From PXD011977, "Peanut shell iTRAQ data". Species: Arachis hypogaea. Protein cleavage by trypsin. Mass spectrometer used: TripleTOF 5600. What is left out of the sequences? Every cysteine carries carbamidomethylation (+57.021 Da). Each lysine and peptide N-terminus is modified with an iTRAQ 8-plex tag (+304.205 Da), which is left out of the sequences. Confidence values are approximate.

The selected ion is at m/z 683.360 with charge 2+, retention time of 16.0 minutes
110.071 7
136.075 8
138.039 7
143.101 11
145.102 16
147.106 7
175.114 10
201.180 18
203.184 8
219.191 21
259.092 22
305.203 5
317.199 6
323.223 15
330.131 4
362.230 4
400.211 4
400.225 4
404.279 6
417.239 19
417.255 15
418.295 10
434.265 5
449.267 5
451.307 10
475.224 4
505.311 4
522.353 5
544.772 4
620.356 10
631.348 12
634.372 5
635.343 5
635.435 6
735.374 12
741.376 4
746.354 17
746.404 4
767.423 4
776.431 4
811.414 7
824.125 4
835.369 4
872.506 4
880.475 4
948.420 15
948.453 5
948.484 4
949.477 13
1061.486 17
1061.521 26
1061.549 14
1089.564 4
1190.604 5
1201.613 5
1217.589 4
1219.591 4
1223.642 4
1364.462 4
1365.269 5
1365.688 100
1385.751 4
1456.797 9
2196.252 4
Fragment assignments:
y3: 417.239
y5: 631.348
y6: 746.354
y8: 948.420
b1: 418.295
b3: 620.356
b4: 735.374
b6: 949.477
y3-NH3: 400.225
First choice: LSDDVDLER, 0.98
Chemical formula: C50[13C]7H96N15[15N]O22 | Calculated monoisotopic mass: 1364.7090 Da | Intensity explained: 18% | Bonds covered: 4 of 8 | Organism: Arachis hypogaea | Precursor neutral mass: 1364.705 Da | Order taken from the database: S2-D3, V5-D6, L7-R9